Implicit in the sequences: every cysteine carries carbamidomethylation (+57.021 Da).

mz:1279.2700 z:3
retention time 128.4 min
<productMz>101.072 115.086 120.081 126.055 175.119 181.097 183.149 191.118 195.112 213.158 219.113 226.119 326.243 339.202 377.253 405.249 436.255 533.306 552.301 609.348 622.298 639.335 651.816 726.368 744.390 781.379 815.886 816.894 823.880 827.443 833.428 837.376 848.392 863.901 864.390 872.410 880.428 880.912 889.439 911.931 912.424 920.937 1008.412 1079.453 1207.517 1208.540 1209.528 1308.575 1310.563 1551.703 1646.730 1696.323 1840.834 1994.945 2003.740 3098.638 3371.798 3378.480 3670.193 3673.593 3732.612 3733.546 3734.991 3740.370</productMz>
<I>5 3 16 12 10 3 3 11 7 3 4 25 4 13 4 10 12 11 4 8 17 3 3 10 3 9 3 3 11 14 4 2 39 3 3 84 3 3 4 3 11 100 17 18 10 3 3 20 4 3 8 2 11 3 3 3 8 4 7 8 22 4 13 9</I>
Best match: AFPQLGGRPGPEGEGSLESQPPPLQTQACPESSCLR isolated at M+1
Reliability: 80%
Lower-ranked matches: AFPQLGGRPGPEGEGSLESQ(+0.98)PPPLQTQACPESSCLR (5%)
Peak assignments, taking the likeliest candidate:
y_16^2 920.937
y_15^2 872.410
y_7 848.392
internal PQ 226.119
y_11 1308.575
y_9 1079.453
y_8 1008.412
y_5 622.298
immonium F 120.081
b_8 827.443
internal PQL 339.202
internal PPLQ 436.255
a_2 191.118
y_16 1840.834
internal PPPLQ 533.306
y_14^2 823.880
y_16-NH3^2 912.424
y_1 175.119
y_10 1207.517
internal PPPL 405.249
y_14 1646.730
internal PQLGGR 609.348
internal PP 195.112
immonium Q 101.072
b_2 219.113
b_17-H2O^2 816.894
y_15-NH3^2 863.901
b_20 1994.945
y_16-H2O^2 911.931
y_32^2 1696.323

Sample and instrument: Source species: Homo sapiens. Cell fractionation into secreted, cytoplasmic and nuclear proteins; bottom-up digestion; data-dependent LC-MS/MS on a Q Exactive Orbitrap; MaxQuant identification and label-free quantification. Sample details: strain: primary human umbilical vein endothelial cells (HUVEC); material: cells; extract: nuclear protein fraction; treatment: untreated control; method: Q Exactive, data-dependent label-free. The digest was prepared with trypsin. These are HCD spectra.